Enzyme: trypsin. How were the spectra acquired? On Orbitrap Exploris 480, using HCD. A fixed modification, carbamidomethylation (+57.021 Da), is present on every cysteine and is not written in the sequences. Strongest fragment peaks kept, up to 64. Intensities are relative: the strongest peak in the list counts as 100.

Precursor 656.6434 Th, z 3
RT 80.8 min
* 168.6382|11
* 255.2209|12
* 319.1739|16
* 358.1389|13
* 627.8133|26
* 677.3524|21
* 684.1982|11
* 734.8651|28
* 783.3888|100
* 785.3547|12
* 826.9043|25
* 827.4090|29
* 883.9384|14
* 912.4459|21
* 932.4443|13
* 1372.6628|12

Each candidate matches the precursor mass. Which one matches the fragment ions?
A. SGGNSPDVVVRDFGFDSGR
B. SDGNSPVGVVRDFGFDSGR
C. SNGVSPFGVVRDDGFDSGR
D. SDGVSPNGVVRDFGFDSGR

Answer: A (SGGNSPDVVVRDFGFDSGR). Match counts for b and y ions: 9 for A, 4 for B, 2 for C and 4 for D.

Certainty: 0.99
Fragment assignments:
319.1739  y3
785.3547  y7
627.8133  y11++
677.3524  y12++
734.8651  y13++
783.3888  y14++
826.9043  y15++
883.9384  y16++
912.4459  b10
932.4443  y18-NH3++
827.4090  y15++ 13C